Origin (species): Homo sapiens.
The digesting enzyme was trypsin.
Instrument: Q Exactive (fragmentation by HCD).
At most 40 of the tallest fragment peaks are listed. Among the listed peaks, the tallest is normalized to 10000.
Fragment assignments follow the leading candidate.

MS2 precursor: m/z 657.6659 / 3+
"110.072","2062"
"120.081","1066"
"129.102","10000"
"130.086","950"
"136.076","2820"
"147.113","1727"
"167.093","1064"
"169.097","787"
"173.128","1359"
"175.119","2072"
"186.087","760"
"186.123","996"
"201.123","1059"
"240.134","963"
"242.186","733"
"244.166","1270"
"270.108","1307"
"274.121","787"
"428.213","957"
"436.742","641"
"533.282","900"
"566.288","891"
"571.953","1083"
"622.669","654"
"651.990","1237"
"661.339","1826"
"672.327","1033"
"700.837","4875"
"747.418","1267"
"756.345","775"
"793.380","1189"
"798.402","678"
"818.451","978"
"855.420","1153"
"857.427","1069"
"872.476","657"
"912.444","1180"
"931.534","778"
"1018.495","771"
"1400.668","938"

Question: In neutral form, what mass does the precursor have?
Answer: From (m/z − 1.00728) × 3 we get 1969.976 Da.

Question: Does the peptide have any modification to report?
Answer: Yes. Modification entry: carbamidomethylation on H12.

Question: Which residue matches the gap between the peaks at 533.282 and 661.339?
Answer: For a gap of 128.057, the match is glutamine (Q), with residue mass 128.059.

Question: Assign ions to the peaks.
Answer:
700.837,y11 2+
136.076,imm. Y
175.119,y1
110.072,imm. H
661.339,y5
173.128,int(SL-CO)
270.108,int(PGD)
651.990,precursor-NH3 3+
793.380,y13 2+
855.420,y6
571.953,y14 3+
857.427,y14 2+
201.123,int(SL)
186.123,int(KG)
240.134,b3-H2O
428.213,y6 2+
1400.668,y11
533.282,y4
566.288,y8 2+
756.345,y12-NH3 2+
186.087,int(GQ)
242.186,int(LK)

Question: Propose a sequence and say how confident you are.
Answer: GSLKGQPGDIYH[Carbamidomethyl]QTWAR
Chance of being right: 90%